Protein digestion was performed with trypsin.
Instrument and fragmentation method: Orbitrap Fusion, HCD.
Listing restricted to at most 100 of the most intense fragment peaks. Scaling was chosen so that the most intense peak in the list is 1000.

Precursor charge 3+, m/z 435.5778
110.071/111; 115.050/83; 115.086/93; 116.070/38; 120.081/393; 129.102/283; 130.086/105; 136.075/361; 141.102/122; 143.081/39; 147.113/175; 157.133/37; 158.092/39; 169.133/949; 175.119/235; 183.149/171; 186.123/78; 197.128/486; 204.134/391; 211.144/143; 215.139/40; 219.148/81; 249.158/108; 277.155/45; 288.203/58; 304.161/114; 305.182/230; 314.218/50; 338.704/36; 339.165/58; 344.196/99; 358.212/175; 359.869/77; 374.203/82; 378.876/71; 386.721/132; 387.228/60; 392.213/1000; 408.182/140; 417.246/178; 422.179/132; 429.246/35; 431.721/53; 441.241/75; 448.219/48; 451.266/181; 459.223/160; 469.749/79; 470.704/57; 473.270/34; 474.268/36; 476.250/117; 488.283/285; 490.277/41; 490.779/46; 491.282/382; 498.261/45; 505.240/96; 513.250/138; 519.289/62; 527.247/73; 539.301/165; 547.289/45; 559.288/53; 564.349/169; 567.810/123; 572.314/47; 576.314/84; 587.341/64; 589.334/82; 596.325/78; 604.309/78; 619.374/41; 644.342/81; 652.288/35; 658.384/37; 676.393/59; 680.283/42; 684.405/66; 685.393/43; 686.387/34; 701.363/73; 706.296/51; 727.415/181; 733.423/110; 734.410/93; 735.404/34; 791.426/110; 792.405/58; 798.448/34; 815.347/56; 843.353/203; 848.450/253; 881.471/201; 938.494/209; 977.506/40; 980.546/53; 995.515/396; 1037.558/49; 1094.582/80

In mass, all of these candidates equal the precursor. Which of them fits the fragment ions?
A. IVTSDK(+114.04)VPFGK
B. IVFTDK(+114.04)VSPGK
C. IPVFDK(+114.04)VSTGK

Option: C; peptide: IPVFDK(+114.04)VSTGK. Count of matched b and y ions: 4 for A, 3 for B and 12 for C.

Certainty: confident, 99%
Annotation:
- 147.113: y1+
- 204.134: y2+
- 305.182: y3+
- 392.213: y4+
- 491.282: y5+
- 733.423: y6+
- 848.450: y7+
- 995.515: y8+
- 498.261: y8++
- 1094.582: y9+
- 596.325: y10++
- 211.144: b2+
- 129.102: y1-H2O+
- 130.086: y1-NH3+
- 186.123: y2-H2O+
- 374.203: y4-H2O+
- 473.270: y5-H2O+
- 358.212: y6-H2O++
- 977.506: y8-H2O+
- 183.149: a2+
- 344.196: int(PVF)
- 429.246: int(K(+114.04)VS)
- 459.223: int(PVFD)
- 505.240: int(FDK(+114.04))
- 604.309: int(VFDK(+114.04))
- 701.363: int(PVFDK(+114.04))
- 120.081: imm F
Likely co-fragmented peptide: AAYIYIR, 2+, precursor 435.25. Ions: b2+ 143.081, y1+ 175.119, y2+ 288.203, y3+ 451.266, y4+ 564.349, y5+ 727.415, y6+ 798.448